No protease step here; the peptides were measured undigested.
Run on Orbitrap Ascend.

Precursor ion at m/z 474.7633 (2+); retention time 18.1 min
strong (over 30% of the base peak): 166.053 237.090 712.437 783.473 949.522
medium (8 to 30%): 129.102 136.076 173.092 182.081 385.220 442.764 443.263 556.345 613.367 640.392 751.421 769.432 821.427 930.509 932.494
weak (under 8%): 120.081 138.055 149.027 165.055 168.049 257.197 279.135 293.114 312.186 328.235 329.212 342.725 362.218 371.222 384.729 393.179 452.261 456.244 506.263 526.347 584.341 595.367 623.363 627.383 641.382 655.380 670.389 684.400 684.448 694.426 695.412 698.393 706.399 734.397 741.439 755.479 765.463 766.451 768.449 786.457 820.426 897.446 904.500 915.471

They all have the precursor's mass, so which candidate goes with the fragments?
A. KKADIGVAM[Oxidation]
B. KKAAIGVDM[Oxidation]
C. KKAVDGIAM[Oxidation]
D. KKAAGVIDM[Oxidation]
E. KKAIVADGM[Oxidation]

A (KKADIGVAM[Oxidation]).

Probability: 99%
Fragment annotation: {"y1 +M[Oxidation]": 166.053, "y2 +A": 237.090, "y4 +GV": 393.179, "y5 +I": 506.263, "y8 +KAD": 820.426, "b2 +KK": 257.197, "b3 +A": 328.235, "b4 +D": 443.263, "b5 +I": 556.345, "b6 +G": 613.367, "b7 +V": 712.437, "b8 +A": 783.473, "y2-CH4SO": 173.092, "b7-H2O": 694.426, "b7-NH3": 695.412, "b8-H2O": 765.463, "b8-NH3": 766.451, "a8": 755.479, "precursor-CH4SO 2+": 442.764}
Probably co-isolated: KGRLANQY/2 at m/z 475.27, with y1 182.081, b5 526.347, b6 640.392, b7 768.449, y7 821.427